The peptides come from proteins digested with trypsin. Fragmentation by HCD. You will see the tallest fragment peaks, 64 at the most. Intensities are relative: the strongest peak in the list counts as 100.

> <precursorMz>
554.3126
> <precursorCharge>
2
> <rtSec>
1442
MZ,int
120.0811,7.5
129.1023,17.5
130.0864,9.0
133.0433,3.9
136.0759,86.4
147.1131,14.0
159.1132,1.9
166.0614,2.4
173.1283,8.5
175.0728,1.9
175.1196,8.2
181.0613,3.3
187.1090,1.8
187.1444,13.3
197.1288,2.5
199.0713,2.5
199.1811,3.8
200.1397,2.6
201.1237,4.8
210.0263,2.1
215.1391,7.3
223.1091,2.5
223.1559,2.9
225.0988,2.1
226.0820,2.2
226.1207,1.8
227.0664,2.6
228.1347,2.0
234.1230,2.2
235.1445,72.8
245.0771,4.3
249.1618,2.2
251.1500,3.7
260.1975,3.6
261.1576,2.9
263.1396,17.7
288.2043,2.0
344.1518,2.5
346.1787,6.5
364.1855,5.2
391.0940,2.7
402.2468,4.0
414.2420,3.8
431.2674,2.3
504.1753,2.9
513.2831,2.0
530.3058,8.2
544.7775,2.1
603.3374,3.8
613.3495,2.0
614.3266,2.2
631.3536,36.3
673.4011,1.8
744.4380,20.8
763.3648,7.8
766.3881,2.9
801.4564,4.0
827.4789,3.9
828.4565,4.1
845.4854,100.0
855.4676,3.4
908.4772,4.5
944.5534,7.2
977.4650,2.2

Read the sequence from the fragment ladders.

In neutral form, the 2+ precursor at m/z 554.3126 has a mass of 1106.611 Da.

With water plus a proton (19.018) as the starting point, the y ladder from the C-terminus reads:
y1 175.1196: +156.1018 = R
y2 288.2043: +113.0847 = L/I
y3 402.2468: +114.0425 = N
y4 530.3058: +128.0590 = Q
y5 631.3536: +101.0478 = T
y6 744.4380: +113.0844 = L/I
y7 845.4854: +101.0474 = T
y8 944.5534: +99.0680 = V
Last y -> MH+ (whole peptide): 163.06 = Y

b series, N-terminal residue first, counted from a proton (1.007):
b2 263.1396: +262.1323 = possibly V + Y
b3 364.1855: +101.0459 = T

We match the spectrum to YVTLTQNIR, calculated mass 1106.608 Da. The mass differences alone cannot distinguish L from I.

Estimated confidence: secure, 99%
Peak labels:
Imm-Y	136.0759
internal-VT-CO	173.1283
y1	175.1196
internal-TL-CO	187.1444
internal-TL-H2O	197.1288
internal-NI-CO	200.1397
internal-VT	201.1237
internal-TL	215.1391
internal-NI	228.1347
a2	235.1445
b2	263.1396
y2	288.2043
b3-H2O	346.1787
b3	364.1855
y3	402.2468
y7-H2O++	414.2420
y4-NH3	513.2831
y4	530.3058
y5-NH3	614.3266
y5	631.3536
y6	744.4380
y7-H2O	827.4789
y7-NH3	828.4565
y7	845.4854
y8	944.5534